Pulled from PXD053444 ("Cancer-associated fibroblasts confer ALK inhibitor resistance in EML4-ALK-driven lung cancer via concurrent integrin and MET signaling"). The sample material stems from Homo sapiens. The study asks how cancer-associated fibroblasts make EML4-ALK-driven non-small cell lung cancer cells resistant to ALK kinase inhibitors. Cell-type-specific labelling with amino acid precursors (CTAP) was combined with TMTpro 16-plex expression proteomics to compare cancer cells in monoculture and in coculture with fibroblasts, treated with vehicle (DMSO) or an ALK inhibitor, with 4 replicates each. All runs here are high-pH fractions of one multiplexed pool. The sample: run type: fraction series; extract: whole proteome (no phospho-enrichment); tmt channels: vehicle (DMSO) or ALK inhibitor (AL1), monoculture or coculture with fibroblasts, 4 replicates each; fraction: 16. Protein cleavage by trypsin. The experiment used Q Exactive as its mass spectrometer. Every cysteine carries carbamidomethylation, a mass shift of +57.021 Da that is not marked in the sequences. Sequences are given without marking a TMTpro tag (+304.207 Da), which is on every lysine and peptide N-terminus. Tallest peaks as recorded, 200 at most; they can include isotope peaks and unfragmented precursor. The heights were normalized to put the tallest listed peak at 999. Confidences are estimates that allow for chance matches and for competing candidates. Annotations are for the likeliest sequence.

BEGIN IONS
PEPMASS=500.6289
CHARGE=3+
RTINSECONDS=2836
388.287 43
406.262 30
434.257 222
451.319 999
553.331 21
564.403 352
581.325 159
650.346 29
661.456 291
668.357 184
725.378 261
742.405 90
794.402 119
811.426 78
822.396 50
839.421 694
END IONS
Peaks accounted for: 451.319 (y1 +K); 564.403 (y2 +I); 661.456 (y3 +P); 434.257 (b1 +E); 581.325 (b2 +F); 668.357 (b3 +S); 725.378 (b4 +G); 839.421 (b5 +N); 650.346 (b3-H2O); 822.396 (b5-NH3); 406.262 (a1); 553.331 (a2); 811.426 (a5)
Leading candidate: EFSGNPIK
Probability: 99%
Modified residues: only the fixed ones; Error: +0.5 ppm; Explained intensity: 93%; Bonds covered: 7 of 7; Protein match: RNA-binding protein FUS (FUS, P35637); Residues: 358-365; Neutral mass: 1498.865 Da; Residues whose order the peaks leave open: none